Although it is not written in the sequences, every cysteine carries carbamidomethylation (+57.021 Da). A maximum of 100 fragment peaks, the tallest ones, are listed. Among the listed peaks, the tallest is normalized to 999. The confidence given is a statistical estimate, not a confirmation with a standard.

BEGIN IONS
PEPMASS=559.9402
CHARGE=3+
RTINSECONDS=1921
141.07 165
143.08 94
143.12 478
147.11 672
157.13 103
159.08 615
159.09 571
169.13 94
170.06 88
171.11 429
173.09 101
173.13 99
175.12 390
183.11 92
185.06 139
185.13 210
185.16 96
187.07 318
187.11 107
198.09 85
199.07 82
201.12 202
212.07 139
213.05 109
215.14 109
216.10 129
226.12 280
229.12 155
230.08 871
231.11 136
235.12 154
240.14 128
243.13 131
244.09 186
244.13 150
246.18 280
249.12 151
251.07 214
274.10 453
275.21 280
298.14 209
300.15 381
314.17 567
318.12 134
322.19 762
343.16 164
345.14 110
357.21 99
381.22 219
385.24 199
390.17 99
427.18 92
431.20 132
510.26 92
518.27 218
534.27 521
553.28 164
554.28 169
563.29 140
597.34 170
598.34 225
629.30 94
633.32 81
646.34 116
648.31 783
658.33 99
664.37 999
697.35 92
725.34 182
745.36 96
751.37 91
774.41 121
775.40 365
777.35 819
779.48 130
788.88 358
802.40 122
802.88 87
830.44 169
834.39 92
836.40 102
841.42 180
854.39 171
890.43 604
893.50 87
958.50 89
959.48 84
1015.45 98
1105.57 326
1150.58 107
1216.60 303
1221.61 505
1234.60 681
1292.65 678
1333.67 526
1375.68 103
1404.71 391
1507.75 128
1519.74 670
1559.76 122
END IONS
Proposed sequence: TGDAVEFQCK[Methyl]FPHK - 85%
Modified residues: methylation on K10
Elemental formula: C75H112N20O22S
Theoretical neutral mass: 1676.7981 Da
Precursor mass error: +0.4 ppm
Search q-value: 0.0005
Protein: Complement factor H-related protein 5 (CFHR5, Q9BXR6)
Taxon: Homo sapiens
Observed mass: 1676.799 Da
Identified fragments: 141.07 -> b2-H2O+; 147.11 -> y1+; 159.08 -> b2+; 244.09 -> internal GDA; 274.10 -> b3+; 300.15 -> internal AVE; 343.16 -> internal GDAV; 345.14 -> b4+; 381.22 -> y3+; 553.28 -> y8++; 751.37 -> y12-H2O++; 788.88 -> y13++; 830.44 -> y6+; 958.50 -> y7+; 1105.57 -> y8+; 1216.60 -> y9-H2O+; 1234.60 -> y9+; 1333.67 -> y10+; 1404.71 -> y11+; 1519.74 -> y12+

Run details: Derived from Homo sapiens. Recorded for this sample: material: laser-microdissected glomeruli (FFPE kidney biopsy); clinical group: C3 glomerulonephritis. The peptides come from proteins digested with trypsin.